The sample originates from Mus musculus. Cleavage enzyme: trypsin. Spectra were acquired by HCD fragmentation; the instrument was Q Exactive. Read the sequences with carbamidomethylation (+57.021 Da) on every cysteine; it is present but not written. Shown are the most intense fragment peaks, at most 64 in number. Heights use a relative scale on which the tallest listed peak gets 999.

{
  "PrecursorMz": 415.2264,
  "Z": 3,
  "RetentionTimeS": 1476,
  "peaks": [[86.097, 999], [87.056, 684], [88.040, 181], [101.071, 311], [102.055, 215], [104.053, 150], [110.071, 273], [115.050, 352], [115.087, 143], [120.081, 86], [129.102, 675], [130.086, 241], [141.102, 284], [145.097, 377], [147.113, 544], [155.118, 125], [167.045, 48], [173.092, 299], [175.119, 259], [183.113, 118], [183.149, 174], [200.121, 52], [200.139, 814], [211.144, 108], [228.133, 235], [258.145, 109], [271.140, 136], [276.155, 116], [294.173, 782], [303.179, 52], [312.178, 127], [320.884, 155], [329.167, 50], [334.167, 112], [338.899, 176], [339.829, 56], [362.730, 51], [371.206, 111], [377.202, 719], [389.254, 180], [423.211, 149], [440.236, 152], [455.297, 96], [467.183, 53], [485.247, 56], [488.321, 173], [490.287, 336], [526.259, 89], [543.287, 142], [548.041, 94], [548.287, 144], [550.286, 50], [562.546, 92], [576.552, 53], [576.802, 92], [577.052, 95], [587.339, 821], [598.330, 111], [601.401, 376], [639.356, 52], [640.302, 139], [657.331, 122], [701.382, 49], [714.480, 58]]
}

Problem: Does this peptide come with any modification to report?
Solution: Yes, record a diglycine remnant of ubiquitin on K3.

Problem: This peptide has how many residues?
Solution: Residue count: 10.

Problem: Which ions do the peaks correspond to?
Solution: 147.113 (y1 +K), 276.155 (y2 +E), 377.202 (y3 +T), 490.287 (y4 +L), 587.339 (y5 +P), 294.173 (y5^2), 701.382 (y6 +N), 173.092 (b2 +TA), 543.287 (b4 +K[+114.0429]Q), 657.331 (b5 +N), 329.167 (b5^2), 129.102 (y1-H2O), 130.086 (y1-NH3), 258.145 (y2-H2O), 526.259 (b4-NH3), 640.302 (b5-NH3), 145.097 (a2), 183.149 (PL-CO internal), 211.144 (PL internal), 371.206 (K[+114.0429]Q internal), 485.247 (K[+114.0429]QN internal), 86.097 (immonium L/I), 87.056 (immonium N), 101.071 (immonium Q), 102.055 (immonium E)

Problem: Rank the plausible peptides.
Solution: TAK[+114.0429]QNPLTEK - 99%

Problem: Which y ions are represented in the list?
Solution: y1, y2, y3, y4, y5 and y6.

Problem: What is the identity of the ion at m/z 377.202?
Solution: m/z 377.202: y3, the last 3 residues (TEK), charge 1+.